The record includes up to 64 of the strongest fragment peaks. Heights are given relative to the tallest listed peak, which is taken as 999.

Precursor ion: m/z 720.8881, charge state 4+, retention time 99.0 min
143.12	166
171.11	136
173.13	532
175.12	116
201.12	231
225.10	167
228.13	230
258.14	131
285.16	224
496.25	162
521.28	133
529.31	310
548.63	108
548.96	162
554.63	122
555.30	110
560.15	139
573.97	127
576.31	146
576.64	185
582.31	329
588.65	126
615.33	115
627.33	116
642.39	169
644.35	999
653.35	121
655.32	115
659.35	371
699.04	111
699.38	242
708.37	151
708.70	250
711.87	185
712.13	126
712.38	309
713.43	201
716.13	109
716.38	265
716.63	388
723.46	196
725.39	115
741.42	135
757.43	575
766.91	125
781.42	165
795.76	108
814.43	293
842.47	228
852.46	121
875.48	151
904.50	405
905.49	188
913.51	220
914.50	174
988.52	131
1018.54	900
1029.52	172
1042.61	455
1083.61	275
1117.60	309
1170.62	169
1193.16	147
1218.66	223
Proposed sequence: VASHTPSLLRDVFHTTVNFINQNLR via the M+1 peak
Match confidence: 0.90
Alternatives: nothing close
Mods: none; Elemental formula: C128H203N39O37; Matched intensity: 44%; Species: Homo sapiens; Neutral mass: 2879.523 Da (M+1 peak)
What each peak is: 175.12 is y1 | 644.35 is y5 | 757.43 is y6 | 904.50 is y7 | 1018.54 is y8 | 1117.60 is y9 | 1218.66 is y10 | 171.11 is b2 | 258.14 is b3 | 496.25 is b5 | 712.38 is b13^2 | 554.63 is b15^3 | 988.52 is b18^2 | 659.35 is b18^3 | 708.37 is b19^3 | 627.33 is y5-NH3 | 143.12 is a2 | 716.13 is p-H2O^4 | 716.38 is p-NH3^4 | 708.70 is b19^3 13C | 716.63 is p-NH3^4 13C

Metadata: The analysed material came from Homo sapiens. Sample conditions: strain: NB4; material: cells; medium: RPMI-1640; method: label-free nanoLC-MS/MS, Q Exactive, Top10 HCD. Protein digestion was performed with trypsin. How were the ions fragmented? By HCD.